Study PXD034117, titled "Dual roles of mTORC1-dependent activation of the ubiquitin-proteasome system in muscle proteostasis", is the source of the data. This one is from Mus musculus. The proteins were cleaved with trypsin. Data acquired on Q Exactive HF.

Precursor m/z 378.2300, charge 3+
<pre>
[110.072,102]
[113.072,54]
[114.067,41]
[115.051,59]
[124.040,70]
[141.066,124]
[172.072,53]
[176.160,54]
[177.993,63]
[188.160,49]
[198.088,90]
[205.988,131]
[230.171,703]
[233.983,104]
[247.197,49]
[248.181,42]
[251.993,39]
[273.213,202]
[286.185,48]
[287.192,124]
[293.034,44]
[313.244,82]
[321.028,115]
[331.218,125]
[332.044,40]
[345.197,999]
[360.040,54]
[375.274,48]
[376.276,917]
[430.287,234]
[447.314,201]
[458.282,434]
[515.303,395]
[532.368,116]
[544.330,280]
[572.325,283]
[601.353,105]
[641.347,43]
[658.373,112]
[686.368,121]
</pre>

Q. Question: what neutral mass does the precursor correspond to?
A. Applying (m/z − 1.00728) × 3 yields 1131.668 Da.

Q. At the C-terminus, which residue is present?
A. K = lysine.

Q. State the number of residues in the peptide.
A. Residue count: 7.

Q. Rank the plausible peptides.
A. (tmt)-DLGGNAK(tmt)
Assignment confidence: 99%

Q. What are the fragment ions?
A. y1 (376.276) | y2 (447.314) | b1 (345.197) | b2 (458.282) | b3 (515.303) | b4 (572.325) | b5 (686.368) | y3-NH3 (544.330) | y4-NH3 (601.353) | y5-NH3 (658.373) | a2 (430.287) | internal-GG (115.051) | internal-GN (172.072) | cleaved tag (230.171)

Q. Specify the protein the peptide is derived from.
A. Isocitrate dehydrogenase [NAD] subunit alpha, mitochondrial (Idh3a, Q9D6R2), residues 344 to 350.

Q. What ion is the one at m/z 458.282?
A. m/z 458.282 is b2: the first 2 residues (DL), charge 1+.

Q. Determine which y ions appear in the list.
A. y1 and y2.

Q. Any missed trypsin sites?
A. No, none.